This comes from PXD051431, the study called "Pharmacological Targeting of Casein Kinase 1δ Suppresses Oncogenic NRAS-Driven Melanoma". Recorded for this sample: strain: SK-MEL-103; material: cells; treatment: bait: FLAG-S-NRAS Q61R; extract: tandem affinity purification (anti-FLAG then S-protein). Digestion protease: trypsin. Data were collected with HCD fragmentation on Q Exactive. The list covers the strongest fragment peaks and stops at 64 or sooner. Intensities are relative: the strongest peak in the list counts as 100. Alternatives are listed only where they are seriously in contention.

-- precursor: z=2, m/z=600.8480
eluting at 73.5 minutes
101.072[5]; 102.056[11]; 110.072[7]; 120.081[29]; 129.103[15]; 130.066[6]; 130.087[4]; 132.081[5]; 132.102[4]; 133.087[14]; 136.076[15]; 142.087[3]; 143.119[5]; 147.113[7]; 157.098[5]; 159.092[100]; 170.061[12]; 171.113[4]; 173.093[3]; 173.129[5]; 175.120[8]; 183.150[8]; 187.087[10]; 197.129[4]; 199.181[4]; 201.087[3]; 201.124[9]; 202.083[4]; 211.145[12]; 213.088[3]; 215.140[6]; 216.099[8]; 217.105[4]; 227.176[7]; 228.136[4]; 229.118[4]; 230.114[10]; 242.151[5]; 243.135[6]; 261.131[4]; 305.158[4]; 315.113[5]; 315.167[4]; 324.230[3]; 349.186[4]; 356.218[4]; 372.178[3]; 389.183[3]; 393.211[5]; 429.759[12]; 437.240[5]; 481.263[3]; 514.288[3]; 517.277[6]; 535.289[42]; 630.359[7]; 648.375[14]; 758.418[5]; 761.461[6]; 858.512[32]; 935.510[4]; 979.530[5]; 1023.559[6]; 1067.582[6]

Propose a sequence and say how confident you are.
GVWPLLPGSFK
Confidence in the match: 99%

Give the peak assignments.
y1 +K	147.113
y5	535.289
y6 +L	648.375
y7 +L	761.461
y8 +P	858.512
y8++	429.759
b2 +GV	157.098
y1-NH3	130.087
y5-H2O	517.277
y6-H2O	630.359
y9-NH3++	514.288
a2	129.103
internal-PL-CO	183.150
internal-LL-CO	199.181
internal-PL	211.145
internal-LL	227.176
internal-PLL	324.230
internal-PGSF	389.183
imm F	120.081
imm W	159.092

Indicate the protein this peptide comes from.
Coagulation factor V (F5, P12259), residues 1860 to 1870.

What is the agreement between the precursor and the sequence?
The m/z should be 600.8424 in theory, so the error is +9.3 ppm.